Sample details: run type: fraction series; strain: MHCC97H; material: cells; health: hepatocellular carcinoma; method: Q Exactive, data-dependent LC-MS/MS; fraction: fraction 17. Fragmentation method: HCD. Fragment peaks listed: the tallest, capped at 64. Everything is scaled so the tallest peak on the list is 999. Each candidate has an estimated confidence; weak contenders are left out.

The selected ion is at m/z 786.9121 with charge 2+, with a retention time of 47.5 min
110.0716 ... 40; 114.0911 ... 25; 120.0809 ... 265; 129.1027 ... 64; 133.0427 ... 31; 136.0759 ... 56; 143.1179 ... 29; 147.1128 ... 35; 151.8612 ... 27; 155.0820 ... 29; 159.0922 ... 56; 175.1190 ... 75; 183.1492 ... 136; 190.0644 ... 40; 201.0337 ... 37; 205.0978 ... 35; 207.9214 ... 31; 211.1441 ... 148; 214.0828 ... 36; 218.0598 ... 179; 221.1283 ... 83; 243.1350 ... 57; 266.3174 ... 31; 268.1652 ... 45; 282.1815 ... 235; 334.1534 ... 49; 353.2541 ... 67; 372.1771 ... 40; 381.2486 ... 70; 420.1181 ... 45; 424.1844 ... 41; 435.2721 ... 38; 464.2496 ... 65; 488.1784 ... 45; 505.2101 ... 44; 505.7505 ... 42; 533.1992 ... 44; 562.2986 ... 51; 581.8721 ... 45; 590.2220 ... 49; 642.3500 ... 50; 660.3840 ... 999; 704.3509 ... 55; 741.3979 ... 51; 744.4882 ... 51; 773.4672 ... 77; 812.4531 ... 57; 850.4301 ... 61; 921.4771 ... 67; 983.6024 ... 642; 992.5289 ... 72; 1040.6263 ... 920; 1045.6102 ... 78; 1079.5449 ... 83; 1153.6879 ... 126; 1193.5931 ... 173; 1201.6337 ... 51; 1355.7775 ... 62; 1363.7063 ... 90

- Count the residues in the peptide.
  It has 14 residues.

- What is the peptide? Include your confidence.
  GC[+57.0215]SDLGPLIPQFLR - 99%

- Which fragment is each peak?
  120.0809 (imm. F), 133.0427 (imm. C(cam)), 155.0820 (int GP), 175.1190 (y1+), 183.1492 (int PL-CO), 190.0644 (a2+), 211.1441 (int PL), 218.0598 (b2+), 268.1652 (int LGP), 381.2486 (int LGPL), 420.1181 (b4+), 435.2721 (y3+), 505.2101 (a5+), 533.1992 (b5+), 590.2220 (b6+), 660.3840 (y5+), 773.4672 (y6+), 983.6024 (y8+), 1040.6263 (y9+), 1355.7775 (y12+)

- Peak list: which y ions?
  y1, y3, y5, y6, y8, y9 and y12.

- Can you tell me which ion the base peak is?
  Identity of m/z 660.3840: y5+ - the last 5 residues (PQFLR), charge 1+.

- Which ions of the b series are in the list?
  b2, b4, b5 and b6.